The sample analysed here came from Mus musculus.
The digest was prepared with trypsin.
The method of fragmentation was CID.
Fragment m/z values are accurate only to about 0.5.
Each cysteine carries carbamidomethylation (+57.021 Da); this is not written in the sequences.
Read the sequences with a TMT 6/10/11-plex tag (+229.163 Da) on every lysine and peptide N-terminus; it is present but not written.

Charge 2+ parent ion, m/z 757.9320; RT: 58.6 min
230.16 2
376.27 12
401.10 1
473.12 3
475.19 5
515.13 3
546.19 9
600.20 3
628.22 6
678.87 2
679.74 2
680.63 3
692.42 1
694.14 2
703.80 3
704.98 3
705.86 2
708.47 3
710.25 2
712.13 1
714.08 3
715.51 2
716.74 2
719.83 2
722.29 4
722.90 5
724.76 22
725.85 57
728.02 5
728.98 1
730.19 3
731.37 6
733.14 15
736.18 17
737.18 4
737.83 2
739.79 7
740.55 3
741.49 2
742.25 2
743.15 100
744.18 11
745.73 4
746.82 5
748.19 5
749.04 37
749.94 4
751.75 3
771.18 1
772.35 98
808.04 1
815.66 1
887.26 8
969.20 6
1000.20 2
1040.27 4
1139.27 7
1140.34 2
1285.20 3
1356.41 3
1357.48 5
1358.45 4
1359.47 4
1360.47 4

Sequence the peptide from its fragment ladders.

Precursor: m/z 757.9320; charge: 2+; neutral mass: 1513.849 Da.

y ions, from the C-terminus, starting at water plus a proton (19.018):
y1 376.27: +357.25 = K(+229.16)
y2 475.19: +98.92 = V
y3 546.19: +71.00 = A
y5 772.35: +226.16 = maybe E + P, or L/I + L/I; order not shown
y6 887.26: +114.91 = D
The whole peptide (MH+) lies 627.60 above the last y ion, matching an unassigned stretch

b series | from N-terminus | start H+ (1.007):
b2 401.10: +400.09 = maybe G + N, after taking off the terminal +229.16; order not shown
b3 515.13: +114.03 = N
b4 628.22: +113.09 = L/I
b5 743.15: +114.93 = D
b7 969.20: +226.05 = maybe E + P, or L/I + L/I; order not shown
b8 1040.27: +71.07 = A
b9 1139.27: +99.00 = V
Last b ion to whole peptide (MH+, less water): 357.58 = K(+229.16)

From these steps alone: [400.09]NLD[226.05]AVK. Mass does not tell L from I, so L stands for either.

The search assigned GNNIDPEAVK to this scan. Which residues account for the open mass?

400.09: [TMT6plex]-GN, 400.227 by calculation
226.05: PE, 226.095 by calculation
Whole peptide: calculated 1513.851 Da, measured 1513.849.

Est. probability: 0.99
Peak assignments:
* 743.15 = b5
* 772.35 = y5
* 749.04 = p-H2O^2
* 376.27 = y1
* 744.18 = b5 iso1
* 546.19 = y3
* 887.26 = y6
* 1139.27 = b9
* 969.20 = b7
* 628.22 = b4
* 475.19 = y2
* 1040.27 = b8
* 515.13 = b3
* 600.20 = a4
* 1140.34 = b9 iso1
* 401.10 = b2